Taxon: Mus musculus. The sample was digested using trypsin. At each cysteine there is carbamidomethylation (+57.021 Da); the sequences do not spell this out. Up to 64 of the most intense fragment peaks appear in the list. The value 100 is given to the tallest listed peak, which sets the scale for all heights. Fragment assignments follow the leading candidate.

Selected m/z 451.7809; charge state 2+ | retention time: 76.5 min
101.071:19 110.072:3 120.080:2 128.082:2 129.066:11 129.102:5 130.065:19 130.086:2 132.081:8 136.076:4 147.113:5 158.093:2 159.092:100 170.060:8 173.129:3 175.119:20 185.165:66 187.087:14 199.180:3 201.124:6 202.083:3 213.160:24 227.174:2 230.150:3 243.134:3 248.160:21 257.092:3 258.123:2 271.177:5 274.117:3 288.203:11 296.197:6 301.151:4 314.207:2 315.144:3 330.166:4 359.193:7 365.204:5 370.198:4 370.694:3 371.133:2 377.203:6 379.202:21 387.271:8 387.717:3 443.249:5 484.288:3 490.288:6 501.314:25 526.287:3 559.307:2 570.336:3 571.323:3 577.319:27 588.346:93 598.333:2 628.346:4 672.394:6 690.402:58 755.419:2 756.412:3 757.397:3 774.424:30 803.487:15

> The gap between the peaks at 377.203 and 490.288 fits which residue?
A difference of 113.085 is observed; it matches leucine or isoleucine (L/I), residue mass 113.084.

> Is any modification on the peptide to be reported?
Negative.

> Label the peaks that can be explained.
y1 (147.113) | y2 (248.160) | y3 (377.203) | y4 (490.288) | y5 (577.319) | y6 (690.402) | y7 (803.487) | b2 (213.160) | y1-H2O (129.102) | y1-NH3 (130.086) | y2-H2O (230.150) | y3-H2O (359.193) | y5-H2O (559.307) | y6-H2O (672.394) | a2 (185.165) | internal-LLS-H2O (296.197) | internal-LLS (314.207) | internal-SLE (330.166) | internal-LSLE (443.249)

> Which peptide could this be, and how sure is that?
* VLLSLETK (very high, 99%)

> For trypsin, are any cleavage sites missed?
None.

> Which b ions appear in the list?
b2.

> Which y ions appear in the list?
y1, y2, y3, y4, y5, y6 and y7.

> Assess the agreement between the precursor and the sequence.
Expected m/z 451.7815; deviation -1.3 ppm.